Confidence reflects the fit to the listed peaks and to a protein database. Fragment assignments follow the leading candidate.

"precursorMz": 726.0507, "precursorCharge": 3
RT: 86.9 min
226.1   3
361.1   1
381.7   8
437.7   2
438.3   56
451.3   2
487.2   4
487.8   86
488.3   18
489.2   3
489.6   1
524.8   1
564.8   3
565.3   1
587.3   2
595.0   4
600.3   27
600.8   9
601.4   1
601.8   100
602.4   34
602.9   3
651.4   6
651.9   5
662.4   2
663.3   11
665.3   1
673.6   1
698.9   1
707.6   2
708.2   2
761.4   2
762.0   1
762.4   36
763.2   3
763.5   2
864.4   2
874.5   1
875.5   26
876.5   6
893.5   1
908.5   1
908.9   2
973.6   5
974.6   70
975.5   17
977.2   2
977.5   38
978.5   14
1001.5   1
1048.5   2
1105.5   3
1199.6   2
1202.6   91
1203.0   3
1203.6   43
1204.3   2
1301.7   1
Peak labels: {"y8": 977.5, "y10 +GA": 1105.5, "y11 +P": 1202.6, "y11(2+)": 601.8, "y12 +V": 1301.7, "y12(2+)": 651.4, "y13(2+) +L": 708.2, "b4": 663.3, "b5 +V": 762.4, "b6 +L": 875.5, "b6(2+)": 438.3, "b7 +V": 974.6, "b7(2+)": 487.8, "b9(2+) +PG": 564.8, "b10(2+) +A": 600.3, "b6 M+1": 876.5, "b7 M+1": 975.5, "y8 M+1": 978.5}
Peptide call: [TMTpro]-DDAGVLVPGAPADYAVWR (probable)
Modifications: a TMTpro tag on the N-terminus
Molecular formula: C93[13C]7H151N23[15N]2O29
Mass error: +0.8 ppm
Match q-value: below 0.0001
Stretches of unproven order: D1-G4, P11-R18

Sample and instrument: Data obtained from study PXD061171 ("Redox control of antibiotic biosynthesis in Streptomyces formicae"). This sample is of Streptomyces formicae origin. Conditions of this sample: material: whole-cell biomass; medium: SFM agar; time: 5 days growth. Cleaved with trypsin. The instrument was Orbitrap Eclipse, and the fragmentation method was CID. Low-resolution MS/MS; allow 0.5 m/z on fragment masses.